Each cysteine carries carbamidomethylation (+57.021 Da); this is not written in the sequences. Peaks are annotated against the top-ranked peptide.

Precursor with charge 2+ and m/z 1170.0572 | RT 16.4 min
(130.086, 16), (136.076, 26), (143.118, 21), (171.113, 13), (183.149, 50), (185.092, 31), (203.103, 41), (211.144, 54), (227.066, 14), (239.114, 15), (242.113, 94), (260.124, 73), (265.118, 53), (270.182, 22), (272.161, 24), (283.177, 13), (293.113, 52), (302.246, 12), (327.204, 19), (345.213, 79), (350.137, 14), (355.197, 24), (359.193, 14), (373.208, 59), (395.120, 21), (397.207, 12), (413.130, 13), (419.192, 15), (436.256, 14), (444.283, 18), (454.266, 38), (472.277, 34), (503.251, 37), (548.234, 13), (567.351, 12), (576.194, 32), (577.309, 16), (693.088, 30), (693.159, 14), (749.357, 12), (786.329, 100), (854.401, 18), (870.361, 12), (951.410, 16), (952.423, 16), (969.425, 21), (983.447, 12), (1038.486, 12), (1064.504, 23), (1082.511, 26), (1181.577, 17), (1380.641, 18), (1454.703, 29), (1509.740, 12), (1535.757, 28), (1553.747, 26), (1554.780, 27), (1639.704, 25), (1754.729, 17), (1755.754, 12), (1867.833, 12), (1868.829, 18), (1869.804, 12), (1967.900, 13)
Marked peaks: 242.113 is b3-18 | 345.213 is a4 | 260.124 is b3 | 373.208 is b4 | 203.103 is b2 | 454.266 is b5-18 | 472.277 is b5 | 185.092 is b2-18 | 136.076 is Imm-Y | 1639.704 is y16 | 355.197 is b4-18 | 272.161 is internal-TGI | 270.182 is internal-GIV | 444.283 is a5 | 1868.829 is y18+i | 1754.729 is y17 | 350.137 is internal-EGY | 1867.833 is y18 | 567.351 is b6-18
ID: TTGIVLDSGDGVSHAVPM(+15.99)FEGYA [0.90]
Modifications: oxidation on M18 | Elemental formula: C102H155N25O36S | Intensity explained: 39% | Bond coverage: 6 of 22 | Neutral mass: 2338.100 Da

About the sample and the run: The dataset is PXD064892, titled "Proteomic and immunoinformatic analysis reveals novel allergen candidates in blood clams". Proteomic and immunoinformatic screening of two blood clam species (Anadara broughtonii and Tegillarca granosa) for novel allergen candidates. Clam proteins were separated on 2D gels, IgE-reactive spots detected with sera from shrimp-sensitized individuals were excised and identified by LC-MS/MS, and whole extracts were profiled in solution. For digestion, trypsin was used. Spectra from Orbitrap Exploris 240.